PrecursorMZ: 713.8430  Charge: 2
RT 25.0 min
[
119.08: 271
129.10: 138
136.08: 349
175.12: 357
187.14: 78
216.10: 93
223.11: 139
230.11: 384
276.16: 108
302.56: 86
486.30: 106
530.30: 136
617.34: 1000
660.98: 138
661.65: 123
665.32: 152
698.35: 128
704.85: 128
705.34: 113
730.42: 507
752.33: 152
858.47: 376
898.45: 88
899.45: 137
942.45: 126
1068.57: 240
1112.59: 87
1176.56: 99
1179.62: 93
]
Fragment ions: 175.12 is y1 +R, 530.30 is y4 +NQL, 617.34 is y5 +S, 730.42 is y6 +I, 858.47 is y7 +Q, 1176.56 is y10 +GNM(ox), 223.11 is a2, 705.34 is precursor-NH3²⁺, 136.08 is Imm-Y
Ranking:
1) YSGNM(ox)QISNQLR: 0.99
Molecular formula: C58H95N19O21S; Monoisotopic mass: 1425.6671 Da; Intensity explained: 52%; Cleavages seen: 6 of 11; From protein: Secreted protein (FRAAL6541, Q0RBM0); Position in protein: 65-76; Organism: Frankia alni; Measured neutral mass: 1425.671 Da

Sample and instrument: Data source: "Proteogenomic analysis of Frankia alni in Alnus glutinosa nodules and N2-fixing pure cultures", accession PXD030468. The biological material was derived from Frankia alni. Experimental condition: strain: ACN14a. For digestion, trypsin was used. MS instrument: Q Exactive HF.